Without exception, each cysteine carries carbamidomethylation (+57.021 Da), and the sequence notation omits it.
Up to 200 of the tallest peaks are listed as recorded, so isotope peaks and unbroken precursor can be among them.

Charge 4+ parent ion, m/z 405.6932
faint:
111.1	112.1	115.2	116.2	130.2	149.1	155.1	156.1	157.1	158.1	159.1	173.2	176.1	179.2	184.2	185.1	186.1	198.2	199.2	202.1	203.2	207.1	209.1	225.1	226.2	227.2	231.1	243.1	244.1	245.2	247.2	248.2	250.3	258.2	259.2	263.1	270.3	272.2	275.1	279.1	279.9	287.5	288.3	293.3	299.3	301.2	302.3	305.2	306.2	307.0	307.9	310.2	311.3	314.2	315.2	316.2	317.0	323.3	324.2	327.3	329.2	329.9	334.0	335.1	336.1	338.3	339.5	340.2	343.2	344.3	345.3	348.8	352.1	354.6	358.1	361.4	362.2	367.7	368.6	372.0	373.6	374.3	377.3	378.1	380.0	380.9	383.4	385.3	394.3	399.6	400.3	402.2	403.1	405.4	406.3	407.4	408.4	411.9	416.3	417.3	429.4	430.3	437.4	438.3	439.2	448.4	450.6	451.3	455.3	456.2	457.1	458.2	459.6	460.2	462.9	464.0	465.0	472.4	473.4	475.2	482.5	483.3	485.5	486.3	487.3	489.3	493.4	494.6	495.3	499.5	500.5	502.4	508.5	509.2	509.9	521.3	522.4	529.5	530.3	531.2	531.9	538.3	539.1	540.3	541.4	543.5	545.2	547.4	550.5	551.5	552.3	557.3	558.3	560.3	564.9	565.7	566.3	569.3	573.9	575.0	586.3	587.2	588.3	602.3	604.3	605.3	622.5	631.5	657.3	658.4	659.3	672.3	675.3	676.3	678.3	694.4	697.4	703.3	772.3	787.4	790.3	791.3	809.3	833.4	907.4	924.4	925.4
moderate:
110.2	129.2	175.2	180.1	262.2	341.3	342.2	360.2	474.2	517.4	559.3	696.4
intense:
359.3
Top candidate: N(deam)DKDAGGQHHSIPSR
Confidence: 98%
Elemental formula: C65H102N24O25 | Monoisotopic mass: 1618.7448 Da | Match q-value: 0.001 | Precursor neutral mass: 1618.744 Da
Assigned peaks: imm. H 110.2, y1 175.2, b3++ or y3++ 180.1, b2 231.1, y2 262.2, y3-H2O or b3-H2O 341.3, y6++ or b10-H2O+++ 348.8, y3 359.3, y3 M+1 360.2, y4 472.4, b4 474.2, b4 M+1 475.2, y10++ 538.3, b5 545.2, y5 559.3, y5 M+1 560.3, b11++ 575.0, y6 696.4, y6 M+1 697.4, b8 787.4, b9 924.4, b9 M+1 925.4

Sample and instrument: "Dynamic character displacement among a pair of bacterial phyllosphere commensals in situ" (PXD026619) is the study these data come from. The study's record names Rhizobium sp. Leaf68 and Sphingomonas sp. Leaf257. Enzyme used for proteolysis: trypsin. Run on Orbitrap Fusion, fragmented with HCD. Fragment m/z values are accurate only to about 0.5.